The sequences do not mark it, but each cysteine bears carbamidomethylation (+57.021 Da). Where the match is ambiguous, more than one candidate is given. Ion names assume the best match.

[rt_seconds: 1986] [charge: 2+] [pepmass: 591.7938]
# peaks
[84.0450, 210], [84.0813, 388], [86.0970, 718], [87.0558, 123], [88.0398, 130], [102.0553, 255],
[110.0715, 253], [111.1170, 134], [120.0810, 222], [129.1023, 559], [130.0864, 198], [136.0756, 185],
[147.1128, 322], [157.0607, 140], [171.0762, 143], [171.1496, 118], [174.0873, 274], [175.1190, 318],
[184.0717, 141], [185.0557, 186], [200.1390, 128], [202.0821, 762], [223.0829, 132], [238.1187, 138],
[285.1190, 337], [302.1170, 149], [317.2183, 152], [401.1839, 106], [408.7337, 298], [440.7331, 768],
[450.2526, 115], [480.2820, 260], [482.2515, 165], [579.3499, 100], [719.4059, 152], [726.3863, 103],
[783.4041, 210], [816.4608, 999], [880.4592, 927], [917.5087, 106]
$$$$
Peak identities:
147.1128 → y1
317.2183 → y3
480.2820 → y4
579.3499 → y5
726.3863 → y6
783.4041 → y7
880.4592 → y8
440.7331 → y8^2
202.0821 → b2
129.1023 → y1-18
130.0864 → y1-17
719.4059 → y7-64
816.4608 → y8-64
408.7337 → y8-64^2
917.5087 → y9-64
482.2515 → y9-18^2
184.0717 → b2-18
185.0557 → b2-17
285.1190 → b3-18
87.0558 → a1
174.0873 → a2
302.1170 → int. PGM(ox)
401.1839 → int. PGM(ox)V
84.0813 → immonium K-17
86.0970 → immonium L/I
136.0756 → immonium Y
First choice: NSTPGM(ox)VYGLK
Match confidence: secure, 99%
Runners-up: -
Modified residues: oxidation on M6; Monoisotopic mass: 1181.5751 Da; Precursor mass error: -1.7 ppm; Explained intensity: 78%; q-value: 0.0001; Order taken from the database: N1-S2, G9-L10

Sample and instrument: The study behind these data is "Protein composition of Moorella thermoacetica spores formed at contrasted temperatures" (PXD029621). Organism of origin: Moorella thermoacetica ATCC 39073. Conditions of this sample: strain: ATCC 39073; material: spores; treatment: sporulation at 55 °C; medium: meat liver agar; extract: total spore protein extract. The sample was digested using trypsin. Data were collected with HCD fragmentation on Exactive Plus.